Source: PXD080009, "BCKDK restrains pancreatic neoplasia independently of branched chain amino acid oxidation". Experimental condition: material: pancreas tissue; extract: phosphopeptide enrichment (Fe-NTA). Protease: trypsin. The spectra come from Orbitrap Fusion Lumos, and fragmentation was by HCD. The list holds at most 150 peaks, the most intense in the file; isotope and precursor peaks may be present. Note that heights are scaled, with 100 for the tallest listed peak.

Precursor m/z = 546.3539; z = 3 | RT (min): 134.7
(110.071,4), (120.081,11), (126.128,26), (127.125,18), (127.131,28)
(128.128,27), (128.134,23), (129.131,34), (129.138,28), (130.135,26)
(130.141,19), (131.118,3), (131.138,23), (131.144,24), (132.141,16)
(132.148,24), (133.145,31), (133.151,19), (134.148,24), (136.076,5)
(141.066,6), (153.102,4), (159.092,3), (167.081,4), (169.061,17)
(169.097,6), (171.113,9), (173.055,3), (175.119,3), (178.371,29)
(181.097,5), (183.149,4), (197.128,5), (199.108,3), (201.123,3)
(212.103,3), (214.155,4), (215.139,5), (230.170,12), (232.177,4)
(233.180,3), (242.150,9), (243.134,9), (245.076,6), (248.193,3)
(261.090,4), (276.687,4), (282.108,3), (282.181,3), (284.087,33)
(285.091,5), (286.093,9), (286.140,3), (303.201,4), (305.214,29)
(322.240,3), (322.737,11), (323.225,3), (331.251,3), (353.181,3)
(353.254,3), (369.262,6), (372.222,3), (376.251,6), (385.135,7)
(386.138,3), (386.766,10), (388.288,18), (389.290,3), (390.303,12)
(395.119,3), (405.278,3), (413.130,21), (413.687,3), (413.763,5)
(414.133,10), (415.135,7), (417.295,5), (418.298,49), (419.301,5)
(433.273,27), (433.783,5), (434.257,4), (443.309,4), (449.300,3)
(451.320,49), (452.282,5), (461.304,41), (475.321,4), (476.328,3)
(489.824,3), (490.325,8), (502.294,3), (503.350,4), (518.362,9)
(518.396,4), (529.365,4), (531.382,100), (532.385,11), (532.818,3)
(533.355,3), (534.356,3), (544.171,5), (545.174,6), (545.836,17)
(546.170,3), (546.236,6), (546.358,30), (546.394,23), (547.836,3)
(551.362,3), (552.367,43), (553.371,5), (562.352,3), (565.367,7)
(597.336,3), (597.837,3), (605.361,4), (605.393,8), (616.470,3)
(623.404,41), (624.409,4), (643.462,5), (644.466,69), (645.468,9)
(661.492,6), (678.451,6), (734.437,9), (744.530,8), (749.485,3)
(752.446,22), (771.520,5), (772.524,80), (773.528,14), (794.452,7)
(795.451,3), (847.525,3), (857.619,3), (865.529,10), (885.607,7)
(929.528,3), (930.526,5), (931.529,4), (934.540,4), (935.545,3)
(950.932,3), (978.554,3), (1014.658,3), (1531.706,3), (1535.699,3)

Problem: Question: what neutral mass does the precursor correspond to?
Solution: Take the m/z, subtract 1.00728, multiply what remains by 3, and you get 1636.040 Da.

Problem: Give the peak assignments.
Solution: 126.13 tag reporter, 127.13 tag reporter, 127.13 tag reporter, 128.13 tag reporter, 128.13 tag reporter, 129.13 tag reporter, 129.14 tag reporter, 130.14 tag reporter, 130.14 tag reporter, 131.14 tag reporter, 131.14 tag reporter, 132.14 tag reporter, 132.15 tag reporter, 133.15 tag reporter, 133.15 tag reporter, 134.15 tag reporter, 214.16 int. LQ-CO, 215.14 int. LE-CO, 242.15 int. LQ, 243.13 int. LE, 276.69 y2^2, 303.20 y3-H2O^2, 305.21 tag ion, 390.30 a1, 418.30 b1, 419.30 b1 M+1, 433.27 y5^2, 451.32 y1, 531.38 b2, 532.39 b2 M+1, 534.36 y2-H2O, 546.36 parent^3, 552.37 y2, 553.37 y2 M+1, 605.39 y3-H2O, 616.47 a3, 623.40 y3, 624.41 y3 M+1, 644.47 b3, 645.47 b3 M+1, 734.44 y4-H2O, 744.53 a4, 752.45 y4, 772.52 b4, 773.53 b4 M+1, 847.53 y5-H2O, 857.62 a5, 865.53 y5, 885.61 b5, 1014.66 b6

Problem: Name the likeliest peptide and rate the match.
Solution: {"(tmtpro)-LLLQLEATK(tmtpro)": "almost certain"}

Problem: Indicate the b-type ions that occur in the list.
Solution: b1, b2, b3, b4, b5 and b6.

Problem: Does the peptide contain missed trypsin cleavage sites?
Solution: The peptide contains none.

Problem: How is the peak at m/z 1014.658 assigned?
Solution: Peak at m/z 1014.658, assigned b6: the first 6 residues (LLLQLE), charge 1+.

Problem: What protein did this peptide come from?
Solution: Dynactin subunit 2 (Dctn2, Q99KJ8), residues 177 to 185.